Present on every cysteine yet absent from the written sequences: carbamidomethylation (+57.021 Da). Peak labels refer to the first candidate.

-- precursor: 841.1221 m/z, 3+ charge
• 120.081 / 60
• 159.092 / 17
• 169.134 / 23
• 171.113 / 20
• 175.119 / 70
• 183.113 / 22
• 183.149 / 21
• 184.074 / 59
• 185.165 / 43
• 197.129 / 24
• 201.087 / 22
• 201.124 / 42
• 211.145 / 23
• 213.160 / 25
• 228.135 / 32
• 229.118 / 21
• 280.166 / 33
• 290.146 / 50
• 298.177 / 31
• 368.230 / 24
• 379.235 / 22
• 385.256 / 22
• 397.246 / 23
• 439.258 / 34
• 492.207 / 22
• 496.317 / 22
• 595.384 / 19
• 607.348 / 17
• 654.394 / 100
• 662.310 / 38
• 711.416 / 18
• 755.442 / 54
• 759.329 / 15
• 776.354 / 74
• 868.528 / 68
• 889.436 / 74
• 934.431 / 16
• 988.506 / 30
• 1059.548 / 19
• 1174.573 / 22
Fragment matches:
y1 +R: 175.119
y2 +D: 290.146
y4 +SD: 492.207
y6 +GL: 662.310
y7 +N: 776.354
y8 +I: 889.436
y9 +V: 988.506
y10 +A: 1059.548
y11 +D: 1174.573
b2 +EV: 229.118
y7-NH3: 759.329
b6-H2O: 607.348
a2: 201.124
a3: 298.177
internal-VPVT: 397.246
internal-PLLD: 439.258
internal-PVTVV: 496.317
internal-PVTVVV: 595.384
ID: EVPVTVVVNSPLLDAVINGLSDDR - fairly confident
Mods: none; Chemical formula: C110H185N29O38; Matched intensity: 46%; Bond coverage: 10 of 23; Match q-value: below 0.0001; Protein's organism: Neurospora crassa

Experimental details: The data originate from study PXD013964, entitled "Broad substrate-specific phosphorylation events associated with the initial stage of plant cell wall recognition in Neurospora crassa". Source species: Neurospora crassa. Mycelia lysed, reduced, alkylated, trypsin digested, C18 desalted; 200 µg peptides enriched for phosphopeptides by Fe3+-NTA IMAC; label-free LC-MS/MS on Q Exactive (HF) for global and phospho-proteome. Experimental condition: strain: FGSC 2489; genotype: wild type; medium: Vogel's salts, pre-grown on 2% sucrose; treatment: D-galacturonic acid + L-rhamnose; dose: 1 mM each; time: 2 minute. Digestion enzyme: trypsin.